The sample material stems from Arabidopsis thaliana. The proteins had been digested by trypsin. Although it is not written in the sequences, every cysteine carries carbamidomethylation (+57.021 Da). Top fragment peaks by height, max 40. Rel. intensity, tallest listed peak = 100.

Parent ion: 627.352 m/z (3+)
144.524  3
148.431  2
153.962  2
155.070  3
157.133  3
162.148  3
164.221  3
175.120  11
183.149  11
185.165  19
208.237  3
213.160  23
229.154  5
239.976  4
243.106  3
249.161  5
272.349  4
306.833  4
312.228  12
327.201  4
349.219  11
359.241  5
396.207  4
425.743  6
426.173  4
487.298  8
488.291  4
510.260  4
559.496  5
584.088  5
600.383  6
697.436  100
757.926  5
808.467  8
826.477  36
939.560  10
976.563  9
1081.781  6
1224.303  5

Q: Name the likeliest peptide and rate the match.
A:
- LVVINQNCIEPLQALR (confidence 99%)

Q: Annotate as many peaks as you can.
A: 697.436: y(6) | 826.477: y(7) | 213.160: b(2) | 185.165: a(2) | 312.228: b(3) | 349.219: y(6)^2+ | 175.120: y(1) | 939.560: y(8) | 487.298: y(4) | 808.467: y(7)-H2O | 600.383: y(5) | 359.241: y(3) | 327.201: internal-VIN

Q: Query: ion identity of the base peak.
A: m/z 697.436 corresponds to y(6), i.e. the last 6 residues (PLQALR), charge 1+.

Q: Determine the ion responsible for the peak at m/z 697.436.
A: Peak m/z 697.436 -> y(6): the last 6 residues (PLQALR), charge 1+.